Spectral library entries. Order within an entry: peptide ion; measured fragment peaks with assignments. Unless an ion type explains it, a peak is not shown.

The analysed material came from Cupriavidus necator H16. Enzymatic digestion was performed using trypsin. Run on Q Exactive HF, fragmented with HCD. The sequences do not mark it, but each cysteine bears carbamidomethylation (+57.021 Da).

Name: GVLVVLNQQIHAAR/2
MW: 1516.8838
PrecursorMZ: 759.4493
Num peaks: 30
110.0717 15 Imm-H
129.1024 27 a2
157.0973 14 b2
175.1192 15 y1
185.1650 72 int(VL-CO)
213.1600 44 int(VL)
246.1564 11 y2
270.1814 100 b3
312.2278 8 int(VLV)
317.1936 18 y3
341.2550 20 a4
369.2498 58 b4
440.3236 9 a5
454.2523 34 y4
468.3188 18 b5
525.7956 12 y9++
567.3377 13 y5
575.3293 16 y10++
624.8627 12 y11++
681.4037 9 y12++
695.3959 18 y6
750.9389 8 p-NH3++
823.4529 21 y7
920.4719 8 y8-NH3
937.4968 73 y8
1033.5574 8 y9-NH3
1050.5812 83 y9
1132.6206 8 y10-NH3
1149.6508 78 y10
1248.7217 19 y11
Confidence in the match: 99%